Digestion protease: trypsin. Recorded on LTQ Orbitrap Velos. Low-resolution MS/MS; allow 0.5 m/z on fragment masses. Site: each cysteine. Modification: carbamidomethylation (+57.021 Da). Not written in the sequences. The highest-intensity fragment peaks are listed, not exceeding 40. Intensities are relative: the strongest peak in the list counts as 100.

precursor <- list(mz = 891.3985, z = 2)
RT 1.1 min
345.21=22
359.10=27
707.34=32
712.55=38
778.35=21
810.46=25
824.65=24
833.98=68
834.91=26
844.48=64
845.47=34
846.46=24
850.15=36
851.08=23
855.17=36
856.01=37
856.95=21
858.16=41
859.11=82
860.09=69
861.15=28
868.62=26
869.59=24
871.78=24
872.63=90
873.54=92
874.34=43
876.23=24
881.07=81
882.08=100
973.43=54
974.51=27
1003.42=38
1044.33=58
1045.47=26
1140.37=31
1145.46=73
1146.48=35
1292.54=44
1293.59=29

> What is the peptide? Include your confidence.
DGWMFTAEHTQSMLK - 99%

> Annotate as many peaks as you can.
b3 359.10, y6 707.34, y12^2 712.55, y14^2 833.98, y7 844.48, y7 M+1 845.47, prec-H2O^2 882.08, y8 973.43, y8 M+1 974.51, y9 1044.33, y9 M+1 1045.47, y10 1145.46, y10 M+1 1146.48, y11 1292.54, y11 M+1 1293.59

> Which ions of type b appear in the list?
b3.

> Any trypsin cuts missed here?
No missed cleavages.

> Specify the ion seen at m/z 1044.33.
The identity of the m/z 1044.33 peak is y9: the last 9 residues (AEHTQSMLK), charge 1+.

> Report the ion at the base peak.
The ion prec-H2O^2 gives the peak at m/z 882.08; it corresponds to the whole peptide after loss of water.